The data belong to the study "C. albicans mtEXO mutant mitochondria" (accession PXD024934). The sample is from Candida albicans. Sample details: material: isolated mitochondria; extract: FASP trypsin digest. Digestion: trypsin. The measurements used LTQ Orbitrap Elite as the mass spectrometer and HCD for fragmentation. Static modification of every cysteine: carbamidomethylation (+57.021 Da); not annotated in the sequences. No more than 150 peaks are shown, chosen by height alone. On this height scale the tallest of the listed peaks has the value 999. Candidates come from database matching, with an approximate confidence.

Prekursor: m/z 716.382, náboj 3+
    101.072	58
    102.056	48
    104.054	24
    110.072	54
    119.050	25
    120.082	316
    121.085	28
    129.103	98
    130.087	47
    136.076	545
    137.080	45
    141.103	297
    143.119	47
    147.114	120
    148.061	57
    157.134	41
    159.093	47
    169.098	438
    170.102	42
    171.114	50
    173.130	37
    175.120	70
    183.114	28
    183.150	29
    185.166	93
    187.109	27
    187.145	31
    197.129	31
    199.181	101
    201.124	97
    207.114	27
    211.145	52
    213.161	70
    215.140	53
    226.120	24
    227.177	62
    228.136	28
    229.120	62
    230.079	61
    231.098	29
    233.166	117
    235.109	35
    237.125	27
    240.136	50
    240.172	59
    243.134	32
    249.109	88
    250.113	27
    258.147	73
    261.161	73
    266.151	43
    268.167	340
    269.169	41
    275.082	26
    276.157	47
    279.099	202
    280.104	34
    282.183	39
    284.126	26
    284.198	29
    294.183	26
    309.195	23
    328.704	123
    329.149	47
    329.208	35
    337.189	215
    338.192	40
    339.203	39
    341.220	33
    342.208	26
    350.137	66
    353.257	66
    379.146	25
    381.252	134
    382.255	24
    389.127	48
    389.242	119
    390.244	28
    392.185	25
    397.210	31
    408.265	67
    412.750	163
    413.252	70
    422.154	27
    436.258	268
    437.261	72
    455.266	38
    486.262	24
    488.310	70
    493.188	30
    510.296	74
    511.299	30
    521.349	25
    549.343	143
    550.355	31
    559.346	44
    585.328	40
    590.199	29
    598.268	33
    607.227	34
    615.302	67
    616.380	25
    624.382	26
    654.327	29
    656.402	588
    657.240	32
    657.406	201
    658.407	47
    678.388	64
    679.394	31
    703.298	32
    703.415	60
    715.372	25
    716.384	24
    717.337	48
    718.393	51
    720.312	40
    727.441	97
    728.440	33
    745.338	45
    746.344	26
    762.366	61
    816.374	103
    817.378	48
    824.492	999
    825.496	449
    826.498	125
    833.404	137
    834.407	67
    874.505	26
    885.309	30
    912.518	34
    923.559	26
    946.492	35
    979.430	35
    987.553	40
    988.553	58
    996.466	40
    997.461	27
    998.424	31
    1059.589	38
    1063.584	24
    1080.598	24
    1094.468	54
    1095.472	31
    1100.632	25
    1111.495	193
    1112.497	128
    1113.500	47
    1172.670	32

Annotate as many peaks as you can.
y8 = 824.492, y6 = 656.402, imm Y = 136.076, y8 M+1 = 825.496, PA internal = 169.098, VPA internal = 268.167, imm F = 120.082, PA-CO internal = 141.103, PAPAV internal = 436.258, PAPA internal = 337.189, YD internal = 279.099, y6 M+1 = 657.406, b9 = 1111.495, y8++ = 412.750, PAPAVI internal = 549.343, b7 = 833.404, LVPA internal = 381.252, b9 M+1 = 1112.497, y8 M+2 = 826.498, y6++ = 328.704, y1 = 147.114, y3 = 389.242, b7-NH3 = 816.374, a2 = 199.181, y1-H2O = 129.103, DL-CO internal = 201.124, y7 = 727.441, LV-CO internal = 185.166, PAVIE internal = 510.296, y2-H2O = 258.147, PAPAV internal M+1 = 437.261, y8++ M+1 = 413.252, LV internal = 213.161, y4 = 488.310, b5 = 615.302, b7 M+1 = 834.407, AYD internal = 350.137, b2 = 227.177, DL internal = 229.120, b6 = 762.366, b9-NH3 = 1094.468, IE-CO internal = 215.140, AV internal = 171.114, APA internal = 240.136, b7-NH3 M+1 = 817.378, NNC internal = 389.127, imm E = 102.056, y2 = 276.157, AV-CO internal = 143.119, y6 M+2 = 658.407, b9 M+2 = 1113.500, y1-NH3 = 130.087, imm Y M+1 = 137.080, b6-NH3 = 745.338, y5 = 559.346, PAP internal = 266.151, PA internal M+1 = 170.102, VPA internal M+1 = 269.169, PAPA internal M+1 = 338.192, b8 = 996.466, APAV internal = 339.203, b4 = 455.266, y6++ M+1 = 329.208, AY internal = 235.109, YD internal M+1 = 280.104, b5-NH3 = 598.268, b3 = 341.220, y7 M+1 = 728.440, IE internal = 243.134, VP internal = 197.129, b9-NH3 M+1 = 1095.472, NCFA internal = 493.188, PAVIE internal M+1 = 511.299, AVI internal = 284.198, imm F M+1 = 121.085, LN internal = 228.136, y3 M+1 = 390.244, b8 M+1 = 997.461, AY-CO internal = 207.114, NCF internal = 422.154, NC internal = 275.082, b6-NH3 M+1 = 746.344, y9 = 923.559, YDL internal = 392.185, CFA internal = 379.146, precursor+++ = 716.384, LVPA internal M+1 = 382.255

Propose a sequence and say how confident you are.
ILNNCFAYDLVPAPAVIEK (99%)

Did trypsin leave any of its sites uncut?
No missed cleavages.